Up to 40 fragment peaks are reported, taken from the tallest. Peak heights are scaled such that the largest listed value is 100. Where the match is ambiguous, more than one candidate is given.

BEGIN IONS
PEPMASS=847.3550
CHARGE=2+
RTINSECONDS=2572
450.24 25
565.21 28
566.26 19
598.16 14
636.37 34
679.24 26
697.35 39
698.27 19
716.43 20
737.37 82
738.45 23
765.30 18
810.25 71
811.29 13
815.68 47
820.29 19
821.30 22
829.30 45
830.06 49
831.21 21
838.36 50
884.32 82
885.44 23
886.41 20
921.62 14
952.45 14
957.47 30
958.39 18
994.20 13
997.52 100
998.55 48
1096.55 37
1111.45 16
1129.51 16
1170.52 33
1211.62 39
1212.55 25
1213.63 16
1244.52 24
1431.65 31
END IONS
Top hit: DM(+15.99)GYDVLM(+15.99)TADSTSR (high, 99%)
PTMs: oxidation on M2 and oxidation on M8; Precursor error: -1.0 ppm; Matched intensity: 73%; Bond coverage: 9 of 14; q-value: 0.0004; Order not fixed by the main ion series: D1-M2, G3-Y4, S12-R15
Marked peaks: y(4) at 450.24; y(5) at 565.21; b(5) at 598.16; y(6) at 636.37; b(6)-H2O at 679.24; b(6) at 697.35; b(6) iso1 at 698.27; y(13)++ at 716.43; y(7) at 737.37; y(7) iso1 at 738.45; b(7) at 810.25; b(7) iso1 at 811.29; prec-H2O++ at 838.36; y(8) at 884.32; y(8) iso1 at 885.44; b(8) at 957.47; b(8) iso1 at 958.39; y(9) at 997.52; y(9) iso1 at 998.55; y(10) at 1096.55; b(10)-H2O at 1111.45; b(10) at 1129.51; y(11) at 1211.62; y(11) iso1 at 1212.55; b(11) at 1244.52; y(13) at 1431.65

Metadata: Experimental condition: run type: fraction series; organism: Methanosaeta and Candidatus Velamenicoccus archaeovorus (enrichment culture); material: cells; medium: methanogenic medium with limonene as carbon source; fraction: gel slice 01. The enzyme used for digestion was trypsin. The peptide ions were fragmented by CID; the mass spectrometer was LTQ Orbitrap Velos. Fragment m/z values are accurate only to about 0.5.